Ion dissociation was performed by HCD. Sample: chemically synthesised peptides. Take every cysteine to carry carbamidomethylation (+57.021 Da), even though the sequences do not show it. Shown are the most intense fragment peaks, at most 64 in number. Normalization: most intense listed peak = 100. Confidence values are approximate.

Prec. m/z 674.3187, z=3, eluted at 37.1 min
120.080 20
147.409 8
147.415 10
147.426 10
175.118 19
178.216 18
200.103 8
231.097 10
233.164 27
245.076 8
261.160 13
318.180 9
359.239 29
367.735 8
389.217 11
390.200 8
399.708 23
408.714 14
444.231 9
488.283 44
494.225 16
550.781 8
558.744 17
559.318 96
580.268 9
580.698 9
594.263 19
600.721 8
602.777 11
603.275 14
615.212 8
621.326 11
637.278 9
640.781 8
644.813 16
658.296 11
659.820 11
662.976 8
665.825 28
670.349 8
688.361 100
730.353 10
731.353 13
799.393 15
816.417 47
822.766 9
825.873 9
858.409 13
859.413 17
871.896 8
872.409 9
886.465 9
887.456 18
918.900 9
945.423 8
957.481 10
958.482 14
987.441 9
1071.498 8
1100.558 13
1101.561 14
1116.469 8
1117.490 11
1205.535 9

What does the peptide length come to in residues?
Length: 18 residues.

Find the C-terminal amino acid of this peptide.
Arginine, i.e. R.

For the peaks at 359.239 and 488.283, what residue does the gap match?
Here the gap is 129.044, a match for glutamate (E) with its residue mass of 129.043.

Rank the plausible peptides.
LFENDTGLDEAQEAEAIR 0.99

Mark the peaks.
mz,ion
175.118,y1
359.239,y3
488.283,y4
559.318,y5
688.361,y6
816.417,y7
408.714,y7++
887.456,y8
444.231,y8++
261.160,b2
390.200,b3
1205.535,b11
670.349,y6-H2O
799.393,y7-NH3
399.708,y7-H2O++
871.896,y16-H2O++
945.423,y17-H2O++
872.409,b8-H2O
987.441,b9-H2O
233.164,a2
200.103,int(AQ)
245.076,int(DE)
120.080,immonium F

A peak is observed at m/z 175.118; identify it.
The peak at m/z 175.118 comes from y1, that is, the last residue (R), charge 1+.